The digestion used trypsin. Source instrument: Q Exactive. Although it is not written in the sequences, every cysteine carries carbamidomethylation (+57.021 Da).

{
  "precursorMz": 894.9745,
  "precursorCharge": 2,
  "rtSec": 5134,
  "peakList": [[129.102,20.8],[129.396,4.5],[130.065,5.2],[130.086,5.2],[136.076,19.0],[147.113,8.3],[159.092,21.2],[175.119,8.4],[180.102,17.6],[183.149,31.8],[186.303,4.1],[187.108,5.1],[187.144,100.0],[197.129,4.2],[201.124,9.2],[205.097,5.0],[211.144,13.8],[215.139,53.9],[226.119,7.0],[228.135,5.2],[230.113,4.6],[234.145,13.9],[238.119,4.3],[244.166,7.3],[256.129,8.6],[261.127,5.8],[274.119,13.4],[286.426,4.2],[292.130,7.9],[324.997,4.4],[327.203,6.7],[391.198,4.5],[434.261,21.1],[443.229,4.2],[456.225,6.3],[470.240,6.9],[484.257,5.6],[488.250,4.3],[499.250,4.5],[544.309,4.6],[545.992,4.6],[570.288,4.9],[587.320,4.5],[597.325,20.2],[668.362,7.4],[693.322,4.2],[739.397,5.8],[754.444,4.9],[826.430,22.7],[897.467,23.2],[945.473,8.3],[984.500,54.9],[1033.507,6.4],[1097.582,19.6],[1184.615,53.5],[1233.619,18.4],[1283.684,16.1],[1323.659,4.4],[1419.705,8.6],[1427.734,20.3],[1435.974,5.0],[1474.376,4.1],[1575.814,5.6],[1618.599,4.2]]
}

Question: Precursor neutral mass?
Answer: 1787.934 Da [(m/z − 1.00728) × 2].

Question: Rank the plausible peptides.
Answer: TLFGSVSLSASAAYSLSK (prob. 99%)

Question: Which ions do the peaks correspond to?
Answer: {"y1-H2O": 129.10, "y1-NH3": 130.09, "Y immonium": 136.08, "y1": 147.11, "internal-SV": 187.11, "a2": 187.14, "b2-H2O": 197.13, "internal-SL": 201.12, "internal-FG": 205.10, "b2": 215.14, "internal-ASA": 230.11, "y2": 234.15, "internal-FGS-H2O": 274.12, "internal-FGS": 292.13, "internal-FGSV": 391.20, "y4": 434.26, "b5-H2O": 488.25, "b6-H2O": 587.32, "y5": 597.33, "y6": 668.36, "y7": 739.40, "y8": 826.43, "y9": 897.47, "y10": 984.50, "y11": 1097.58, "y12": 1184.62, "y13": 1283.68, "y15": 1427.73}

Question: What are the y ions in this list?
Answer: y1, y2, y4, y5, y6, y7, y8, y9, y10, y11, y12, y13 and y15.

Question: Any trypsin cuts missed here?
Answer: No.

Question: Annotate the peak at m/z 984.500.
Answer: m/z 984.500 = y10; the last 10 residues (SASAAYSLSK), charge 1+.

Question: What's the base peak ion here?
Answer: Identity of m/z 187.144: a2 - the first 2 residues (TL), charge 1+, minus CO.